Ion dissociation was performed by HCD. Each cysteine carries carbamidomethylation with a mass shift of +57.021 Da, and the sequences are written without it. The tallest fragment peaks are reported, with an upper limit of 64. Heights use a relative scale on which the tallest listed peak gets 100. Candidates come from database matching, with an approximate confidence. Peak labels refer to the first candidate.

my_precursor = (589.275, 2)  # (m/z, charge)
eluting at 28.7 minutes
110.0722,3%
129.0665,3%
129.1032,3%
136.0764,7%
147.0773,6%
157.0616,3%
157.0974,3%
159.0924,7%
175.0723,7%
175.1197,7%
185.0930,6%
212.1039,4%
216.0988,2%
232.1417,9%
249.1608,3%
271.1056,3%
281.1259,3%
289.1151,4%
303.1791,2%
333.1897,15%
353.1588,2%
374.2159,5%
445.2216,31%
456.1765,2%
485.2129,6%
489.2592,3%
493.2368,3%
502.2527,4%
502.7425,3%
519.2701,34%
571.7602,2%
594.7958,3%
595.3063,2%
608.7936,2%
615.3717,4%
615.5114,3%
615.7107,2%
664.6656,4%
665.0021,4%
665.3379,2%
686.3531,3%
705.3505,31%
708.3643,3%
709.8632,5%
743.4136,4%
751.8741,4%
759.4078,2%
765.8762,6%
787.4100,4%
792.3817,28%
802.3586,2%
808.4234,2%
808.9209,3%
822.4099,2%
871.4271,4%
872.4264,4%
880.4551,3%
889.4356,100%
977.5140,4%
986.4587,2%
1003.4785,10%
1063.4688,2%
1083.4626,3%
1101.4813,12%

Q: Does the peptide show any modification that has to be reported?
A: No reportable modification.

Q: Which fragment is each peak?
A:
m/z 175.12: y1
m/z 232.14: y2
m/z 333.19: y3
m/z 519.27: y4
m/z 705.35: y5
m/z 792.38: y6
m/z 889.44: y7
m/z 445.22: y7^2
m/z 1003.48: y8
m/z 175.07: b2
m/z 289.12: b3
m/z 871.43: y7-18
m/z 986.46: y8-17
m/z 493.24: y8-18^2
m/z 157.06: b2-18
m/z 271.11: b3-18
m/z 456.18: b5-17
m/z 147.08: a2
m/z 157.10: internal PS-28
m/z 185.09: internal PS
m/z 212.10: internal NP
m/z 485.21: internal NPSW
m/z 159.09: immonium W
m/z 872.43: y7-18 13C

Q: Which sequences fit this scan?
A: SSNPSWWTGR
Confidence in the match: secure

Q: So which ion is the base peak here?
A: m/z: 889.4356 | Ion: y7 | Description: the last 7 residues (PSWWTGR), charge 1+

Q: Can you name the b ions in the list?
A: b2 and b3.

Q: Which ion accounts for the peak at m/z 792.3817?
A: The ion y6 gives the peak at m/z 792.3817; it corresponds to the last 6 residues (SWWTGR), charge 1+.